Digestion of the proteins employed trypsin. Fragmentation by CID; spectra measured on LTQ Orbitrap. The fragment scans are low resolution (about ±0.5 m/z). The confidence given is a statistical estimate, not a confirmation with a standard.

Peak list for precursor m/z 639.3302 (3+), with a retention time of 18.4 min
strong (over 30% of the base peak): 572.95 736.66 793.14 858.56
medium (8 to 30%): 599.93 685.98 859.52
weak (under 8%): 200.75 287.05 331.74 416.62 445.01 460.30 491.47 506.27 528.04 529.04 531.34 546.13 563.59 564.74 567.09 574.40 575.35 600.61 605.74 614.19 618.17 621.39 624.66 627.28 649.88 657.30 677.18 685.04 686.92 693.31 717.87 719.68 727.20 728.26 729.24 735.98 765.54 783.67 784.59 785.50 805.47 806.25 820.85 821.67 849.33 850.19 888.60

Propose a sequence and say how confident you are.
TVMITGDHRDTASAIATR 0.99

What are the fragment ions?
y6 618.17
y13²⁺ 685.98
y14²⁺ 736.66
y15²⁺ 793.14
y16²⁺ 858.56
y16³⁺ 572.95
b2 200.75
b4 445.01
b11²⁺ 614.19
y16-H2O²⁺ 849.33

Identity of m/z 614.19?
For m/z 614.19, the assignment is b11²⁺: the first 11 residues (TVMITGDHRDT), charge 2+.

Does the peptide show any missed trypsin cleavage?
Missed sites: 1, after R9.

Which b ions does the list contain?
b2, b4 and b11.